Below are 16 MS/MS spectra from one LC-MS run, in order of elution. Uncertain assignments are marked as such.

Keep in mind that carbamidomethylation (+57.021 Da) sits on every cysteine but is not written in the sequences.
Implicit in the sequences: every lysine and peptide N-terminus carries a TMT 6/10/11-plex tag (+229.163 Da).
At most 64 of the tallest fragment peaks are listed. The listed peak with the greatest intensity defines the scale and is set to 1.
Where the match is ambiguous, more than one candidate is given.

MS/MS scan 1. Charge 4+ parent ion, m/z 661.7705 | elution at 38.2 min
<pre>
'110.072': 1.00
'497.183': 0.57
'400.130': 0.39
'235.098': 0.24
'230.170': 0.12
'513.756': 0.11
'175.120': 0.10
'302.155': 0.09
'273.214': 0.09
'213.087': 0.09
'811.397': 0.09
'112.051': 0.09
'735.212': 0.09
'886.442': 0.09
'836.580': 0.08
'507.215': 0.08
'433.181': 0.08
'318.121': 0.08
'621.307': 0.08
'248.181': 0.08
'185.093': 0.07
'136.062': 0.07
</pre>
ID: no reliable match
Precursor neutral mass: 2643.053 Da

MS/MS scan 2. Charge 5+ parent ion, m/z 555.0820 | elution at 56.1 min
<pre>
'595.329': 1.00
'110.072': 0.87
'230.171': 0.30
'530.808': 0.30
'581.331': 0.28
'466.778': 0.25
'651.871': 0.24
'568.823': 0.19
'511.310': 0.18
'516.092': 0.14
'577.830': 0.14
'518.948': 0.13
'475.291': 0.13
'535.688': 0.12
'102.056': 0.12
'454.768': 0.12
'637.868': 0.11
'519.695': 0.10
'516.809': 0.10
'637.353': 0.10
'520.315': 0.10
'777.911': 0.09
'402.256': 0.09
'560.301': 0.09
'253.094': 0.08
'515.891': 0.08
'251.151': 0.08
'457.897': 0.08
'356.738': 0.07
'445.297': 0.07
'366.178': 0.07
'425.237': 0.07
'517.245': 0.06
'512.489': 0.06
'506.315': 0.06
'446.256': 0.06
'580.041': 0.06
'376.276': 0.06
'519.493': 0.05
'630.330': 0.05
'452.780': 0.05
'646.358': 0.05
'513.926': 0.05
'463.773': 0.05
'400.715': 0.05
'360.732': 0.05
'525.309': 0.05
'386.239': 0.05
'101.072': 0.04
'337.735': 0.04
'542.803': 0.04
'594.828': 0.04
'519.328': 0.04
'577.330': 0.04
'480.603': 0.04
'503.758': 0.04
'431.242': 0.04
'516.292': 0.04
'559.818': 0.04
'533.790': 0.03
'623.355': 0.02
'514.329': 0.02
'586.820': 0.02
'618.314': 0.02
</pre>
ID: SKEEQELHDIHS(+79.97)TRS(+79.97)K
Estimated probability: 75%
Runners-up: SKEEQELHDIHST(+79.97)RS(+79.97)K [15%]; SKEEQELHDIHS(+79.97)T(+79.97)RSK [10%]
The fragments leave the site open.
From protein: Neuronal membrane glycoprotein M6-a (Gpm6a, P35802)
Precursor neutral mass: 2770.374 Da
Annotation (first sequence):
<pre>
'595.329': 1.00 <b6++>
'110.072': 0.87 <imm H>
'230.171': 0.30 <intact tag>
'530.808': 0.30 <b5++>
'581.331': 0.28 <n/a>
'466.778': 0.25 <b4++>
'651.871': 0.24 <b7++>
'568.823': 0.19 <n/a>
'511.310': 0.18 <n/a>
'516.092': 0.14 <n/a>
'577.830': 0.14 <n/a>
'518.948': 0.13 <b9+++>
'475.291': 0.13 <n/a>
'535.688': 0.12 <n/a>
'102.056': 0.12 <imm E>
'454.768': 0.12 <n/a>
'637.868': 0.11 <n/a>
'519.695': 0.10 <n/a>
'516.809': 0.10 <n/a>
'637.353': 0.10 <n/a>
'520.315': 0.10 <n/a>
'777.911': 0.09 <b9++>
'402.256': 0.09 <b3++>
'560.301': 0.09 <y7-H3PO4++>
'253.094': 0.08 <int(HD)>
'515.891': 0.08 <n/a>
'251.151': 0.08 <int(LH)>
'457.897': 0.08 <n/a>
'356.738': 0.07 <n/a>
'445.297': 0.07 <y2-H3PO4+>
'366.178': 0.07 <int(LHD)>
'425.237': 0.07 <n/a>
'517.245': 0.06 <n/a>
'512.489': 0.06 <n/a>
'506.315': 0.06 <n/a>
'446.256': 0.06 <n/a>
'580.041': 0.06 <n/a>
'376.276': 0.06 <y1+>
'519.493': 0.05 <n/a>
'630.330': 0.05 <n/a>
'452.780': 0.05 <n/a>
'646.358': 0.05 <n/a>
'513.926': 0.05 <n/a>
'463.773': 0.05 <n/a>
'400.715': 0.05 <y4++>
'360.732': 0.05 <n/a>
'525.309': 0.05 <n/a>
'386.239': 0.05 <n/a>
'101.072': 0.04 <imm Q>
'337.735': 0.04 <b2++>
'542.803': 0.04 <n/a>
'594.828': 0.04 <n/a>
'519.328': 0.04 <n/a>
'577.330': 0.04 <n/a>
'480.603': 0.04 <b8+++>
'503.758': 0.04 <y6-H3PO4++>
'431.242': 0.04 <n/a>
'516.292': 0.04 <n/a>
'559.818': 0.04 <n/a>
'533.790': 0.03 <n/a>
'623.355': 0.02 <n/a>
'514.329': 0.02 <n/a>
'586.820': 0.02 <b6-NH3++>
'618.314': 0.02 <n/a>
</pre>

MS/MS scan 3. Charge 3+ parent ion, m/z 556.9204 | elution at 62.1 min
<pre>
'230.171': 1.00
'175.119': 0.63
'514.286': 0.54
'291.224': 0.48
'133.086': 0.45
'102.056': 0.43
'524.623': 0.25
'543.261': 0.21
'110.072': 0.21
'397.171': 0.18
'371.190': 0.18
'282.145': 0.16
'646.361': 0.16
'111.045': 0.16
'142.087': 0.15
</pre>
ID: no reliable match
Precursor neutral mass: 1667.739 Da

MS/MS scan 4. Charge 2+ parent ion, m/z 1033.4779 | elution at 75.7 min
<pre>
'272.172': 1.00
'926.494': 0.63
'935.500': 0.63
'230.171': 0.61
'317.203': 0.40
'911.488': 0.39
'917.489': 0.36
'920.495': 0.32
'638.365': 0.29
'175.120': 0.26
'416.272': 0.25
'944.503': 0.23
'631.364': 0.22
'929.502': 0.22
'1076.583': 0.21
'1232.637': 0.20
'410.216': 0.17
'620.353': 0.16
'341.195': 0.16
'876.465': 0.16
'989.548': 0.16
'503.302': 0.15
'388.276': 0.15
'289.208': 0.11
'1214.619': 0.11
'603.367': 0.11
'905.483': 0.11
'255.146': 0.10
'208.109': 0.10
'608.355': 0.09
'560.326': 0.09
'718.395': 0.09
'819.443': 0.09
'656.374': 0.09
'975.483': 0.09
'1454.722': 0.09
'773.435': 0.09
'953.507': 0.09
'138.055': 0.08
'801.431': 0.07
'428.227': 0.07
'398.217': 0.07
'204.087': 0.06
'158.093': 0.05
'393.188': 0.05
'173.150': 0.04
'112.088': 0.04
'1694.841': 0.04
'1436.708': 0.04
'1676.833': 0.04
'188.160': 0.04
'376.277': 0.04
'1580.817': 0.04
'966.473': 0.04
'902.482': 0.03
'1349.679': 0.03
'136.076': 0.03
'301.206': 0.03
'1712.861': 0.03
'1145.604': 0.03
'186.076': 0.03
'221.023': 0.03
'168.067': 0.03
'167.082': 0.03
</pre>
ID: SVSGASTGLSSS(+79.97)PLSS(+79.97)PR
Estimated probability: 85%
Runners-up: SVSGASTGLSS(+79.97)SPLSS(+79.97)PR [10%]
The fragments leave the site open.
Modifications: phosphorylation on S12 and phosphorylation on S16
From protein: Serine/threonine-protein kinase BRSK1 (Brsk1, Q5RJI5)
Precursor neutral mass: 2064.941 Da
Order not fixed by the main ion series: S11-S16
Annotation (first sequence):
<pre>
'272.172': 1.00 <y2+>
'926.494': 0.63 <n/a>
'935.500': 0.63 <n/a>
'230.171': 0.61 <intact tag>
'317.203': 0.40 <b1+>
'911.488': 0.39 <n/a>
'917.489': 0.36 <n/a>
'920.495': 0.32 <n/a>
'638.365': 0.29 <y6-H3PO4+>
'175.120': 0.26 <y1+>
'416.272': 0.25 <b2+>
'944.503': 0.23 <n/a>
'631.364': 0.22 <b5+>
'929.502': 0.22 <n/a>
'1076.583': 0.21 <b10+>
'1232.637': 0.20 <b12-H3PO4+>
'410.216': 0.17 <n/a>
'620.353': 0.16 <n/a>
'341.195': 0.16 <y3-H3PO4+>
'876.465': 0.16 <b8+>
'989.548': 0.16 <b9+>
'503.302': 0.15 <b3+>
'388.276': 0.15 <a2+>
'289.208': 0.11 <a1+>
'1214.619': 0.11 <n/a>
'603.367': 0.11 <a5+>
'905.483': 0.11 <n/a>
'255.146': 0.10 <y2-NH3+>
'208.109': 0.10 <n/a>
'608.355': 0.09 <n/a>
'560.326': 0.09 <b4+>
'718.395': 0.09 <b6+>
'819.443': 0.09 <b7+>
'656.374': 0.09 <n/a>
'975.483': 0.09 <n/a>
'1454.722': 0.09 <n/a>
'773.435': 0.09 <n/a>
'953.507': 0.09 <n/a>
'138.055': 0.08 <n/a>
'801.431': 0.07 <b7-H2O+>
'428.227': 0.07 <y4-H3PO4+>
'398.217': 0.07 <n/a>
'204.087': 0.06 <n/a>
'158.093': 0.05 <y1-NH3+>
'393.188': 0.05 <n/a>
'173.150': 0.04 <n/a>
'112.088': 0.04 <imm R-NH3>
'1694.841': 0.04 <n/a>
'1436.708': 0.04 <n/a>
'1676.833': 0.04 <n/a>
'188.160': 0.04 <n/a>
'376.277': 0.04 <n/a>
'1580.817': 0.04 <n/a>
'966.473': 0.04 <n/a>
'902.482': 0.03 <n/a>
'1349.679': 0.03 <n/a>
'136.076': 0.03 <n/a>
'301.206': 0.03 <n/a>
'1712.861': 0.03 <n/a>
'1145.604': 0.03 <b11-H2O+>
'186.076': 0.03 <n/a>
'221.023': 0.03 <n/a>
'168.067': 0.03 <n/a>
'167.082': 0.03 <n/a>
</pre>

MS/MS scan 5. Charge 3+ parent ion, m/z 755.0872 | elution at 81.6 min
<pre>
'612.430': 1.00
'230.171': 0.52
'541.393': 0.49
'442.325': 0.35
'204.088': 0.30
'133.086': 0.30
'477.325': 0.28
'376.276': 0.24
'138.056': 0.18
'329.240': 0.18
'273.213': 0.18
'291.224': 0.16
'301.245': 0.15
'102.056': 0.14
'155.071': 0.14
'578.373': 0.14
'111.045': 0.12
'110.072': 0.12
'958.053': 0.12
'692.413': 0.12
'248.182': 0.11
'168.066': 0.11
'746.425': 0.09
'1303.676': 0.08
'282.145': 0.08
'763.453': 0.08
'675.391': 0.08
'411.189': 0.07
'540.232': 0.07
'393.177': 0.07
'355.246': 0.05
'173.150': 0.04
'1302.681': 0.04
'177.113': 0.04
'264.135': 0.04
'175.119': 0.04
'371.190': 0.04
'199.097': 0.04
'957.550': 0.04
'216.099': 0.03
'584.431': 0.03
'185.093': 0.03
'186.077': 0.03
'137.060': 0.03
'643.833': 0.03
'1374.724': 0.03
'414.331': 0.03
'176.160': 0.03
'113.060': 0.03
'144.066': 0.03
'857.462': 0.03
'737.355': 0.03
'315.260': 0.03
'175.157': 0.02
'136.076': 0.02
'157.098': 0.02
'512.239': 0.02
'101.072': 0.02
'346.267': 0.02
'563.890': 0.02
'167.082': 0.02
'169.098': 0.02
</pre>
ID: no reliable match
Precursor neutral mass: 2262.240 Da

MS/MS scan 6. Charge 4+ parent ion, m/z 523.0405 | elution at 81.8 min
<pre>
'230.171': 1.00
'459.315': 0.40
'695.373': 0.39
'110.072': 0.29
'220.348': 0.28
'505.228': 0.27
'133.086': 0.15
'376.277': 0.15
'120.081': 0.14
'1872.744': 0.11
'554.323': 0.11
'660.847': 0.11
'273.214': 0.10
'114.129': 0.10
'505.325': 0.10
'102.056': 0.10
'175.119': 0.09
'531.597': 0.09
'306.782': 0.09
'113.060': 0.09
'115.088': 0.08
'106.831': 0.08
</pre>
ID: no peptide assigned
Precursor neutral mass: 2088.133 Da

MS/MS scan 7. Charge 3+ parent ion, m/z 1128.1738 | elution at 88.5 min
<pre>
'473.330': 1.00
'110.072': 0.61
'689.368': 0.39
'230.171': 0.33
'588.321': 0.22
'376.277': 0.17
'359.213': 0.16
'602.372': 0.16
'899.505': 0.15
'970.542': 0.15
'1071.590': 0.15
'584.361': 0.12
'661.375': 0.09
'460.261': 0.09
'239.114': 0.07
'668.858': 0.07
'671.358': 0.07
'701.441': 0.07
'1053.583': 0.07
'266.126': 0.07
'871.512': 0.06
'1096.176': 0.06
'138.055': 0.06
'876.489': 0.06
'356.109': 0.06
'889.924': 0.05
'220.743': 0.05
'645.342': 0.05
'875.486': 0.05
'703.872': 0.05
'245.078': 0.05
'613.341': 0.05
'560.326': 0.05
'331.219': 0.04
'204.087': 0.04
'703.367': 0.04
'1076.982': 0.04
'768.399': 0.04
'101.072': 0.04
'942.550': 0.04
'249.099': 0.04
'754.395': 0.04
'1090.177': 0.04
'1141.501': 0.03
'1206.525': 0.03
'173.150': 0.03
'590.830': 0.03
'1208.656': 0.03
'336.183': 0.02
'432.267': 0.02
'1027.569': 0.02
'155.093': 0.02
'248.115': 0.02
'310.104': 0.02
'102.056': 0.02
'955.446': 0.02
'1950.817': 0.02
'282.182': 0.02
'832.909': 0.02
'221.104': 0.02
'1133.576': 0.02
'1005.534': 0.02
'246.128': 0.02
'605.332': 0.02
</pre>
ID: not identified
Precursor neutral mass: 3381.500 Da

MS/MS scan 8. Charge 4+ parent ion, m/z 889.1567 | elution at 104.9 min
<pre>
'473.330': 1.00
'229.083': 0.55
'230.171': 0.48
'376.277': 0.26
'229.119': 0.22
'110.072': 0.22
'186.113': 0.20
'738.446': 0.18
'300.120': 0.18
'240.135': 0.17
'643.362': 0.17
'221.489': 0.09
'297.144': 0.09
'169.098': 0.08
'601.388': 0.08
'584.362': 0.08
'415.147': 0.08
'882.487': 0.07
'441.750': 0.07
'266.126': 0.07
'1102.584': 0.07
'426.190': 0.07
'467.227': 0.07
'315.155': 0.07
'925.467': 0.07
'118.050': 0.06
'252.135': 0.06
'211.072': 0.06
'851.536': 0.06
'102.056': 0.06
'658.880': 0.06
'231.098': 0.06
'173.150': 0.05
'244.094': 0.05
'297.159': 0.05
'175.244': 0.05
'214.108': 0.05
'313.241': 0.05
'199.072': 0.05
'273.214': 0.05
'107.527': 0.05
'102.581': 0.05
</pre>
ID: unknown
Precursor neutral mass: 3552.598 Da

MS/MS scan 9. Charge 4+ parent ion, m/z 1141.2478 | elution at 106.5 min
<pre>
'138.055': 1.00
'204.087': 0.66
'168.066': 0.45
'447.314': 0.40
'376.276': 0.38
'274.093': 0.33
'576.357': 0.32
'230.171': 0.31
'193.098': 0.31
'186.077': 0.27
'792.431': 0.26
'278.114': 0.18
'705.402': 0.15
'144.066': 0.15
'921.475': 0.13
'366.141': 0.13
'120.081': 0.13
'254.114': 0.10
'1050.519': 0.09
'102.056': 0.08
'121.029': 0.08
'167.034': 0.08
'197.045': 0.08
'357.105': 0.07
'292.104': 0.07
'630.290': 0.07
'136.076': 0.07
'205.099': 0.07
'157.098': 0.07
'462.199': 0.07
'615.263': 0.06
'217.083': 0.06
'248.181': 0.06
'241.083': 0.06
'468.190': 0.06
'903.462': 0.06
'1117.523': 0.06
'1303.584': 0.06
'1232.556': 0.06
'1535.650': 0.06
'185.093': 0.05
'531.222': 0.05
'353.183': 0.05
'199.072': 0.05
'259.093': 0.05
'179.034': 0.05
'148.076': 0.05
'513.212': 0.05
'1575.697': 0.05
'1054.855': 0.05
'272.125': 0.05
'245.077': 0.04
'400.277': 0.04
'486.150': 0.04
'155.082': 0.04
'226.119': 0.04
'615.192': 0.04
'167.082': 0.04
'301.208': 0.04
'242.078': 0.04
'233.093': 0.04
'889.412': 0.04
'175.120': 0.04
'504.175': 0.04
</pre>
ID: unassigned
Precursor neutral mass: 4560.962 Da

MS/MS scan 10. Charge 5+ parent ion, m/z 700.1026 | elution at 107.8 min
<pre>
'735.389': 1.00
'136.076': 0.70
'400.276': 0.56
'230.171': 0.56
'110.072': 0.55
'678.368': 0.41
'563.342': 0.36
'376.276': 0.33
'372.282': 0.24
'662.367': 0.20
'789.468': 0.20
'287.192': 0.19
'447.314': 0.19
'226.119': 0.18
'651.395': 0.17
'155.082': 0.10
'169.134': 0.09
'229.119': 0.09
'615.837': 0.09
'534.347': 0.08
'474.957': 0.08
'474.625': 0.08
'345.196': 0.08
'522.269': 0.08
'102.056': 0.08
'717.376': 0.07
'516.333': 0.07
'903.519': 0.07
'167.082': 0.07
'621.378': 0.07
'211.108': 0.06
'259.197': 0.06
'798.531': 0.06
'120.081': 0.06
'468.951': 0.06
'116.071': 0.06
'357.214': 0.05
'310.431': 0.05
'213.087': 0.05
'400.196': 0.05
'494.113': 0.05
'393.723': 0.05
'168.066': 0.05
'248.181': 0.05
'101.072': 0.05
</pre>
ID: GT(+79.97)GGDS(+79.97)GPEEDYLSLGAEACNFMQSSAK
Estimated probability: 15%
Runners-up: GTGGDS(+79.97)GPEEDY(+79.97)LSLGAEACNFMQSSAK [15%]; GTGGDS(+79.97)GPEEDYLS(+79.97)LGAEACNFMQSSAK [10%]; GTGGDS(+79.97)GPEEDYLSLGAEACNFMQS(+79.97)SAK [5%]; none of these [55%]
The fragments leave the site open.
Precursor neutral mass: 3495.477 Da
Annotation (first sequence):
<pre>
'735.389': 1.00 <n/a>
'136.076': 0.70 <imm Y>
'400.276': 0.56 <n/a>
'230.171': 0.56 <intact tag>
'110.072': 0.55 <n/a>
'678.368': 0.41 <n/a>
'563.342': 0.36 <n/a>
'376.276': 0.33 <y1+>
'372.282': 0.24 <n/a>
'662.367': 0.20 <n/a>
'789.468': 0.20 <n/a>
'287.192': 0.19 <b1+>
'447.314': 0.19 <y2+>
'226.119': 0.18 <n/a>
'651.395': 0.17 <n/a>
'155.082': 0.10 <n/a>
'169.134': 0.09 <n/a>
'229.119': 0.09 <n/a>
'615.837': 0.09 <n/a>
'534.347': 0.08 <y3+>
'474.957': 0.08 <n/a>
'474.625': 0.08 <n/a>
'345.196': 0.08 <n/a>
'522.269': 0.08 <n/a>
'102.056': 0.08 <imm E>
'717.376': 0.07 <n/a>
'516.333': 0.07 <y3-H2O+>
'903.519': 0.07 <n/a>
'167.082': 0.07 <n/a>
'621.378': 0.07 <y4+>
'211.108': 0.06 <n/a>
'259.197': 0.06 <a1+>
'798.531': 0.06 <n/a>
'120.081': 0.06 <imm F>
'468.951': 0.06 <n/a>
'116.071': 0.06 <n/a>
'357.214': 0.05 <n/a>
'310.431': 0.05 <n/a>
'213.087': 0.05 <n/a>
'400.196': 0.05 <n/a>
'494.113': 0.05 <n/a>
'393.723': 0.05 <n/a>
'168.066': 0.05 <n/a>
'248.181': 0.05 <n/a>
'101.072': 0.05 <imm Q>
</pre>

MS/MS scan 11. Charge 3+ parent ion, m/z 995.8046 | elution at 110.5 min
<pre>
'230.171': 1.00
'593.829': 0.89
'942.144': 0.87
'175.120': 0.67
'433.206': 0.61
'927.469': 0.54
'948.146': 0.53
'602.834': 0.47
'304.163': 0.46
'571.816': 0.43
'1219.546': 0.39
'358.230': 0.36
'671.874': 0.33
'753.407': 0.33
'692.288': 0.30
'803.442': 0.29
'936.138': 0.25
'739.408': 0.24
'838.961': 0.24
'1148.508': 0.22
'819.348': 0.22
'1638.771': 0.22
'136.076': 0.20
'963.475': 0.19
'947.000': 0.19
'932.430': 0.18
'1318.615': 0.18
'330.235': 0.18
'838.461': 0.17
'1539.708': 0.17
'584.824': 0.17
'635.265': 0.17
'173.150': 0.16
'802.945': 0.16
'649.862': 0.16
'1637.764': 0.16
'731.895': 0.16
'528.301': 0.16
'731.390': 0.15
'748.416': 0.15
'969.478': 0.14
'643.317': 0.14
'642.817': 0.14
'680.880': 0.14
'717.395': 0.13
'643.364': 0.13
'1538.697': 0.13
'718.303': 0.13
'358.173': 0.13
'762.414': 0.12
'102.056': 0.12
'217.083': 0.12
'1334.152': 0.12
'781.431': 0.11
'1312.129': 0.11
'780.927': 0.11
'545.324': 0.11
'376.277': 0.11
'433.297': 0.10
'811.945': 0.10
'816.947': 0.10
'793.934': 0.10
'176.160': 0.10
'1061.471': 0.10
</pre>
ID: QTS(+79.97)KGEDVGYVASEITM(+15.99)SDEER
Estimated probability: 55%
Runners-up: QT(+79.97)SKGEDVGYVASEITM(+15.99)SDEER [25%]; QTSKGEDVGYVASEIT(+79.97)M(+15.99)SDEER [10%]; QTSKGEDVGYVAS(+79.97)EITM(+15.99)SDEER [10%]
The fragments leave the site open.
From protein: SAM and SH3 domain-containing protein 1 (Sash1, P59808)
Precursor neutral mass: 2984.392 Da
Annotation (first sequence):
<pre>
'230.171': 1.00 <intact tag>
'593.829': 0.89 <b7-H3PO4++>
'942.144': 0.87 <n/a>
'175.120': 0.67 <y1+>
'433.206': 0.61 <y3+>
'927.469': 0.54 <n/a>
'948.146': 0.53 <n/a>
'602.834': 0.47 <n/a>
'304.163': 0.46 <y2+>
'571.816': 0.43 <n/a>
'1219.546': 0.39 <y11-CH4SO+>
'358.230': 0.36 <b1+>
'671.874': 0.33 <b9-H3PO4++>
'753.407': 0.33 <b10-H3PO4++>
'692.288': 0.30 <n/a>
'803.442': 0.29 <b11-H3PO4++ M+1>
'936.138': 0.25 <n/a>
'739.408': 0.24 <n/a>
'838.961': 0.24 <b12-H3PO4++ M+1>
'1148.508': 0.22 <y10-CH4SO+>
'819.348': 0.22 <y7-CH4SO+>
'1638.771': 0.22 <y15-CH4SO+ M+1>
'136.076': 0.20 <imm Y>
'963.475': 0.19 <n/a>
'947.000': 0.19 <n/a>
'932.430': 0.18 <y8-CH4SO+>
'1318.615': 0.18 <y12-CH4SO+>
'330.235': 0.18 <a1+>
'838.461': 0.17 <b12-H3PO4++>
'1539.708': 0.17 <y14-CH4SO+ M+1>
'584.824': 0.17 <n/a>
'635.265': 0.17 <y5+>
'173.150': 0.16 <n/a>
'802.945': 0.16 <b11-H3PO4++>
'649.862': 0.16 <n/a>
'1637.764': 0.16 <y15-CH4SO+>
'731.895': 0.16 <n/a>
'528.301': 0.16 <b3-H3PO4+>
'731.390': 0.15 <n/a>
'748.416': 0.15 <n/a>
'969.478': 0.14 <n/a>
'643.317': 0.14 <b7++ M+1>
'642.817': 0.14 <b7++>
'680.880': 0.14 <n/a>
'717.395': 0.13 <n/a>
'643.364': 0.13 <b8-H3PO4++>
'1538.697': 0.13 <y14-CH4SO+>
'718.303': 0.13 <y6-CH4SO+>
'358.173': 0.13 <n/a>
'762.414': 0.12 <n/a>
'102.056': 0.12 <imm E>
'217.083': 0.12 <n/a>
'1334.152': 0.12 <n/a>
'781.431': 0.11 <n/a>
'1312.129': 0.11 <n/a>
'780.927': 0.11 <n/a>
'545.324': 0.11 <n/a>
'376.277': 0.11 <n/a>
'433.297': 0.10 <n/a>
'811.945': 0.10 <n/a>
'816.947': 0.10 <n/a>
'793.934': 0.10 <n/a>
'176.160': 0.10 <n/a>
'1061.471': 0.10 <y9-CH4SO+>
</pre>

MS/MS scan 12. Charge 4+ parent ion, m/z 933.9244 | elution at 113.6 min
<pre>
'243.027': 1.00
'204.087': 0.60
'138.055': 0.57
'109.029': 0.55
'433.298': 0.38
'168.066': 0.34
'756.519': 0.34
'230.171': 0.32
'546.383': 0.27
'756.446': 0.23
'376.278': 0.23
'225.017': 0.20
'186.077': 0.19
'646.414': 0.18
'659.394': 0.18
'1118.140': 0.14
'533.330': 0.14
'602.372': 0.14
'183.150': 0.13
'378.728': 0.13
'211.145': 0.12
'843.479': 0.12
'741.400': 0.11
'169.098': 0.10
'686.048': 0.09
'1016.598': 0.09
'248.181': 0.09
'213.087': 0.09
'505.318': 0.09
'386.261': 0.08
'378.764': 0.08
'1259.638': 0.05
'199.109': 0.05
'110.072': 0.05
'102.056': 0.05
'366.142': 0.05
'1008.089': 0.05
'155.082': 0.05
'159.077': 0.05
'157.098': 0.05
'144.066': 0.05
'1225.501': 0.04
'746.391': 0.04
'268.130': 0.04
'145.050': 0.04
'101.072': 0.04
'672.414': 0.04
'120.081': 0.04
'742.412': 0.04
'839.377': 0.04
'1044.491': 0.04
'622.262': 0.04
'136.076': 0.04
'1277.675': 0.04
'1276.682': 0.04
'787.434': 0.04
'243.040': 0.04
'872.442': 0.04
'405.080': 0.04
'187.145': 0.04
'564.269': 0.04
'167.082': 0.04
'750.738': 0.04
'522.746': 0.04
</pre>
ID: no peptide assigned
Precursor neutral mass: 3731.668 Da

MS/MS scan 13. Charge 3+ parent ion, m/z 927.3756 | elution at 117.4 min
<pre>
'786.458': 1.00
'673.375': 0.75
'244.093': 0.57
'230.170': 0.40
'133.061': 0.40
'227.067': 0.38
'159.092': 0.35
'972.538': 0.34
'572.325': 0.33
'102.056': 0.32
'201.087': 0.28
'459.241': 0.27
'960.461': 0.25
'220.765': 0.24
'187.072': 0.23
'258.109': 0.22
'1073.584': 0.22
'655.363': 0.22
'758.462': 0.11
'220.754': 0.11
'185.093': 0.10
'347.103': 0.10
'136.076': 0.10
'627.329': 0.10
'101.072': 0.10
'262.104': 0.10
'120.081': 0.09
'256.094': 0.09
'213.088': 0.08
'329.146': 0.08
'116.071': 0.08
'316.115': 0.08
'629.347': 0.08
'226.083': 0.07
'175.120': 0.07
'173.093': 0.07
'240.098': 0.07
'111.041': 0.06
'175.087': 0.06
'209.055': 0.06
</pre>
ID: no confident match
Precursor neutral mass: 2779.105 Da

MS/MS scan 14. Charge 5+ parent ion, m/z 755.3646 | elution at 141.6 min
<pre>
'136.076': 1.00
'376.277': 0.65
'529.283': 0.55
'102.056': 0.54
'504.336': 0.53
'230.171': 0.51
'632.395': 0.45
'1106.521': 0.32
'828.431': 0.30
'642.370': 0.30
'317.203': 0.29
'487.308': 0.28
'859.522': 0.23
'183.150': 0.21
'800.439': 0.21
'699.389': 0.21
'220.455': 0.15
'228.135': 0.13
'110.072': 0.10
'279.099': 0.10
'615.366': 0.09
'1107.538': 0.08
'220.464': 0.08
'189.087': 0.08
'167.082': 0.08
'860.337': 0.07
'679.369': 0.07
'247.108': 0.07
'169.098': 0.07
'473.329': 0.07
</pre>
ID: SPDLGEYDPLTQADS(+79.97)DESEDDLVLNLQQK
Estimated probability: 35%
Runners-up: SPDLGEYDPLTQADSDES(+79.97)EDDLVLNLQQK [30%]; SPDLGEYDPLT(+79.97)QADSDESEDDLVLNLQQK [25%]
The fragments leave the site open.
From protein: Protein FAM234B (Fam234b, Q8BYI8)
Precursor neutral mass: 3771.787 Da
Annotation (first sequence):
<pre>
'136.076': 1.00 <imm Y>
'376.277': 0.65 <y1+>
'529.283': 0.55 <b3+>
'102.056': 0.54 <imm E>
'504.336': 0.53 <y2+>
'230.171': 0.51 <intact tag>
'632.395': 0.45 <y3+>
'1106.521': 0.32 <b8+>
'828.431': 0.30 <b6+>
'642.370': 0.30 <b4+>
'317.203': 0.29 <b1+>
'487.308': 0.28 <y2-NH3+>
'859.522': 0.23 <y5+>
'183.150': 0.21 <n/a>
'800.439': 0.21 <a6+>
'699.389': 0.21 <b5+>
'220.455': 0.15 <n/a>
'228.135': 0.13 <int(LN)>
'110.072': 0.10 <n/a>
'279.099': 0.10 <int(YD)>
'615.366': 0.09 <y3-NH3+>
'1107.538': 0.08 <n/a>
'220.464': 0.08 <n/a>
'189.087': 0.08 <n/a>
'167.082': 0.08 <n/a>
'860.337': 0.07 <n/a>
'679.369': 0.07 <n/a>
'247.108': 0.07 <n/a>
'169.098': 0.07 <n/a>
'473.329': 0.07 <n/a>
</pre>

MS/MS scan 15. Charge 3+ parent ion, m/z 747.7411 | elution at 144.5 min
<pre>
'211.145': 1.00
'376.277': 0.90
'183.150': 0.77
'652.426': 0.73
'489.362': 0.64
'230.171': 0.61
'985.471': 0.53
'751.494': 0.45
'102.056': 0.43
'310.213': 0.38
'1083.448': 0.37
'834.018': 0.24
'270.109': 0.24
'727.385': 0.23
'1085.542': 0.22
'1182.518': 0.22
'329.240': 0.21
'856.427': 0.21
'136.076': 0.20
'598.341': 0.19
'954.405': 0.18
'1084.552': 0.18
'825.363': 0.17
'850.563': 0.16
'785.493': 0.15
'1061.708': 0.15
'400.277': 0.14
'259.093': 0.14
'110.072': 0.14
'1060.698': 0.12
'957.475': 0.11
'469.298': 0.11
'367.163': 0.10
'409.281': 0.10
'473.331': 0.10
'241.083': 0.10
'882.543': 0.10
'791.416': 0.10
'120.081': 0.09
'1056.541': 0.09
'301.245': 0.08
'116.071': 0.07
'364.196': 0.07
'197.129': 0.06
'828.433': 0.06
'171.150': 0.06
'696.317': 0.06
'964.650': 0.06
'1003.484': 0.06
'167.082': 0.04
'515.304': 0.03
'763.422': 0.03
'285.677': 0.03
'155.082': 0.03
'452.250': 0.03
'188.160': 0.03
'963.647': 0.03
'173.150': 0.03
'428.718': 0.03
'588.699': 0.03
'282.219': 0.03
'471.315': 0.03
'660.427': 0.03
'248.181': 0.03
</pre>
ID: unidentified
Precursor neutral mass: 2240.201 Da

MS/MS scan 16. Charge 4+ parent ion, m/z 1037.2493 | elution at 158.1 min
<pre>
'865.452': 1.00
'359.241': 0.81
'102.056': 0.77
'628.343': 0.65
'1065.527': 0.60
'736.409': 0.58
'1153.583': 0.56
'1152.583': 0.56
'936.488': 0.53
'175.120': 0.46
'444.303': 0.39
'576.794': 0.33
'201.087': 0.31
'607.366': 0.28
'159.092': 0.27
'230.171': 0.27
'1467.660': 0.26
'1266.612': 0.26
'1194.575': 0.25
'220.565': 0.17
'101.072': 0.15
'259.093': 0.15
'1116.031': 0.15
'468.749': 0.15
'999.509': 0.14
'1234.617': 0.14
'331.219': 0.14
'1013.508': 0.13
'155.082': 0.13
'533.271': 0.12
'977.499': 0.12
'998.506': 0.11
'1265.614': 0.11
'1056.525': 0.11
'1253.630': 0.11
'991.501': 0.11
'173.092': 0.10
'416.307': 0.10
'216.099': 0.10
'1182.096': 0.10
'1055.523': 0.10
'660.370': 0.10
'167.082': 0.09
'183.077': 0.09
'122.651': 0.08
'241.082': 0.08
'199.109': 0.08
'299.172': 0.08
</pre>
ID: no confident match
Precursor neutral mass: 4144.968 Da

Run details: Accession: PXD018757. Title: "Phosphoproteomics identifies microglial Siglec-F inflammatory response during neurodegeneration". Species of origin: Mus musculus. The sample: method: TMT labelled, phosphopeptide enrichment, LC-MS/MS. The protein sample was treated with trypsin for digestion. MS2 fragmentation method: HCD.